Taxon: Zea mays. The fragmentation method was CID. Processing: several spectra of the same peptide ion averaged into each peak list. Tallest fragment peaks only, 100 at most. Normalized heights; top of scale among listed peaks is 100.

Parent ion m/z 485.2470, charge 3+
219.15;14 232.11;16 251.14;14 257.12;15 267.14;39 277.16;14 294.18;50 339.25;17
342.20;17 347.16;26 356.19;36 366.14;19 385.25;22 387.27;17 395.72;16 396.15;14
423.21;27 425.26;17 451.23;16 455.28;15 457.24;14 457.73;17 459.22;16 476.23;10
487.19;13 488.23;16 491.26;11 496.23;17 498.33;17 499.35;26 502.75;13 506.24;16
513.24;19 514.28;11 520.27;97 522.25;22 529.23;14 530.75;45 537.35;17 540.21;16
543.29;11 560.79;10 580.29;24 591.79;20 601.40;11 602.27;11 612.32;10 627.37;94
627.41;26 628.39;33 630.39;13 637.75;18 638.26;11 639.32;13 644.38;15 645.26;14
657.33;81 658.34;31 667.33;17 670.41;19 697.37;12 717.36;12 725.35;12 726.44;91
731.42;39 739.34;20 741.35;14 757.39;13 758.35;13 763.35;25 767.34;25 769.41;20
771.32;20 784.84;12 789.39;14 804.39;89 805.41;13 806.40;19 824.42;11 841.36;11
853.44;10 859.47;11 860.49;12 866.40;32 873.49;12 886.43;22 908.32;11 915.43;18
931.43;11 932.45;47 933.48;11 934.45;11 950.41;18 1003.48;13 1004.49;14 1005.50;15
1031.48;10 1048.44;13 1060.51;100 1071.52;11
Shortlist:
  FFVGAQFHPEFK (confidence 99%)
Formula: C73H96N16O16
Share of listed intensity explained: 37%
Bond coverage: 9 of 11
Order taken from the database: F11-K12
Fragment annotation: 257.12 -> internal GAQ; 267.14 -> a2; 277.16 -> y2-17; 294.18 -> y2; 356.19 -> internal VGAQ; 423.21 -> y3; 451.23 -> b4; 457.73 -> y7-18^2; 459.22 -> b8-17^2; 520.27 -> y4; 522.25 -> y9-17^2; 530.75 -> y9^2; 580.29 -> y10^2; 639.32 -> y5-18; 657.33 -> y5; 804.39 -> y6; 915.43 -> y7-17; 932.45 -> y7; 934.45 -> b8; 1003.48 -> y8; 1004.49 -> y8 isotope; 1005.50 -> y8 2nd isotope; 1031.48 -> b9; 1060.51 -> y9